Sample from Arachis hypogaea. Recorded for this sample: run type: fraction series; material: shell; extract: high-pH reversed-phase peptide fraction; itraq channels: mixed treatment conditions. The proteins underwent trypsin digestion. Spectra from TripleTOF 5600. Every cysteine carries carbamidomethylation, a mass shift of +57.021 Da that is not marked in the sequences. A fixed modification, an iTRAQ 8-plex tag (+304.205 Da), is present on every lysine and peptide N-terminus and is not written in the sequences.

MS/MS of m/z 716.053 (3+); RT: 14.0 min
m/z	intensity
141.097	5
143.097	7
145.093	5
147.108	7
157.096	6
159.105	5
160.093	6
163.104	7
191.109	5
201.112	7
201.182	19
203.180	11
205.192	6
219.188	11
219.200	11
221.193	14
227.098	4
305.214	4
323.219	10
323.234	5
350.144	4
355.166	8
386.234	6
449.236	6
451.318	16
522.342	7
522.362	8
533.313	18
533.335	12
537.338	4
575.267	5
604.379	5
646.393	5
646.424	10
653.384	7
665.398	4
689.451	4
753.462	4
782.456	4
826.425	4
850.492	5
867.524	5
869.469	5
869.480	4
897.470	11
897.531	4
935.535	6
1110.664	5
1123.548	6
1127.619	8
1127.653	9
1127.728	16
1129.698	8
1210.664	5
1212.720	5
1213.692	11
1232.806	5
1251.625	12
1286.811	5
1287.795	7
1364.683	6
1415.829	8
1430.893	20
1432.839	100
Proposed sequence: Q[Ammonia-loss]THGSVPEQLEMAK, probability 30%
Matched peaks: cleaved tag = 305.21, b6++ = 449.24, y1 = 451.32, y2 = 522.36, y3 = 653.38, a6 = 869.48, b6 = 897.47, b8 = 1123.55, b9 = 1251.63